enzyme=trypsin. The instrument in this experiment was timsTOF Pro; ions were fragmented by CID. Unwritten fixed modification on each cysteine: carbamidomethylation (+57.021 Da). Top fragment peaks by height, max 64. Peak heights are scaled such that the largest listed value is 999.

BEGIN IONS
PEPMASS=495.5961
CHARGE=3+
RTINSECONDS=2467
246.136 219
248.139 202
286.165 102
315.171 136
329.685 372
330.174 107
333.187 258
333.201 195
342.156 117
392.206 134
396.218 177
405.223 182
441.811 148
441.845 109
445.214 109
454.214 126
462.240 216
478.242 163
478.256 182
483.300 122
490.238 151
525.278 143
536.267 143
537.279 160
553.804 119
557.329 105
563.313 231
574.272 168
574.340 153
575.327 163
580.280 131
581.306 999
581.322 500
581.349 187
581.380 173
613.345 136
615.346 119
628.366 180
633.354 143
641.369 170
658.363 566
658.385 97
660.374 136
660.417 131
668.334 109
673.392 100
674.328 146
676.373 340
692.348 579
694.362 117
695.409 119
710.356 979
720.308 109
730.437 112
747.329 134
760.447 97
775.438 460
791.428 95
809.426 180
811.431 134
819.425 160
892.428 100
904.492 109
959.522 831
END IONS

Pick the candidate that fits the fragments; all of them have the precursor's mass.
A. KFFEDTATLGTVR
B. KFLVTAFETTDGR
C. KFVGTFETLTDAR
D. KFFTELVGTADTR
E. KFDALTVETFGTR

The answer is E. Count the b and y ions that match: 0 for A, 1 for B, 3 for C, 1 for D and 9 for E.

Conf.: near certain, 99%
Explained peaks:
333.187 y3+
581.306 y5+
710.356 y6+
809.426 y7+
405.223 y7++
462.240 b4+
575.327 b5+
676.373 b6+
775.438 b7+
904.492 b8+
692.348 y6-H2O+
791.428 y7-H2O+
445.214 b4-NH3+
658.363 b6-H2O+
329.685 b6-H2O++
330.174 b6-NH3++